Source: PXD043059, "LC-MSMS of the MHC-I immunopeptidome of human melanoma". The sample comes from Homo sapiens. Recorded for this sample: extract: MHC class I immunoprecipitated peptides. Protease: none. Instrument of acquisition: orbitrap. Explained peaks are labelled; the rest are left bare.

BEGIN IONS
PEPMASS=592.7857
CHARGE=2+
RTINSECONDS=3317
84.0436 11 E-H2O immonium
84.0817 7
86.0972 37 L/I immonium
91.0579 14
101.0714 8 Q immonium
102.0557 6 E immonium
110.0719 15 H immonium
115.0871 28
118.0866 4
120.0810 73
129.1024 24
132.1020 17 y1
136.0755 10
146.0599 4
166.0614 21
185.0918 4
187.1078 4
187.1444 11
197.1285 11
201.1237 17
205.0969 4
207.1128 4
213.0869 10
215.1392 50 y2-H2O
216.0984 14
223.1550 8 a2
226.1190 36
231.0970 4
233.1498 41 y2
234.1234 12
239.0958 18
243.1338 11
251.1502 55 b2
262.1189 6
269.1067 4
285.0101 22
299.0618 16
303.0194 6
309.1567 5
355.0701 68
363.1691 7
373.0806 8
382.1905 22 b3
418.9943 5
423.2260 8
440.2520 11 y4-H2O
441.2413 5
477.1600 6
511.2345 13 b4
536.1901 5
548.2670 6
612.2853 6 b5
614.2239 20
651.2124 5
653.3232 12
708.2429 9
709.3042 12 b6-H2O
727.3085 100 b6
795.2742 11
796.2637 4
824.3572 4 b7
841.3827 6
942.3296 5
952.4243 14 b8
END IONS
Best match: IHMETDPQTI
Confidence: 0.99
Mods: none
Calculated monoisotopic mass: 1183.5543 Da
Precursor error: +2.1 ppm
Bonds covered: 8 of 9
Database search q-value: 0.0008
Species: Homo sapiens
Precursor neutral mass: 1183.557 Da
Order not fixed by the main ion series: I1-H2